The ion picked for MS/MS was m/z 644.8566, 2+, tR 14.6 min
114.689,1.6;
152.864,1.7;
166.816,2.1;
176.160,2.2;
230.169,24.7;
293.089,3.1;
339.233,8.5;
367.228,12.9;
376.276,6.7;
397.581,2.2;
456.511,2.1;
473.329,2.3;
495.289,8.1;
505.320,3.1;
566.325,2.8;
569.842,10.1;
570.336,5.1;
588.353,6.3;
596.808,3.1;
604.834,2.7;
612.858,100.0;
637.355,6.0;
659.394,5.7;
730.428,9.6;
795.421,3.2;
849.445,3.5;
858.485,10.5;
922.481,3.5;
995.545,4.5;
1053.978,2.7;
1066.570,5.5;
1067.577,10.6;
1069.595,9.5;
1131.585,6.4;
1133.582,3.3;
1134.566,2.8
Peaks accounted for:
230.17  whole tag
339.23  a1+
367.23  b1+
376.28  y1+
495.29  b2+
505.32  y2+
566.33  b3+
588.35  y3-CH4SO+
612.86  prec-CH4SO++
637.36  b4+
659.39  y4-CH4SO+
730.43  y5-CH4SO+
849.45  b6-CH4SO+
858.49  y6-CH4SO+
922.48  y6+
Leading candidate: (+229.16)-HQAAM(+15.99)EK(+229.16)
Chance of being right: 99%
Alternatives: none
Modified residues: a TMT 6/10/11-plex tag on the N-terminus, oxidation on M5 and a TMT 6/10/11-plex tag on K7
Share of listed intensity explained: 71%
Bond coverage: 6 of 6
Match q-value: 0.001
Residues whose order the peaks leave open: none

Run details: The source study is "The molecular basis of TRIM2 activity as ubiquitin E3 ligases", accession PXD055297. Species listed for the study: Homo sapiens and Mus musculus. Lysis, reduction/alkylation, SP3 trypsin digestion, TMT isobaric labelling, pooling, offline high pH reversed-phase fractionation; nanoLC C18 with DDA on Orbitrap Fusion Lumos, positive mode. The sample: method: TMT isobaric labelling, high pH reversed-phase fractionation, nanoLC-MS/MS DDA; fraction: fraction 10. The protease used was trypsin. Fragmented by HCD.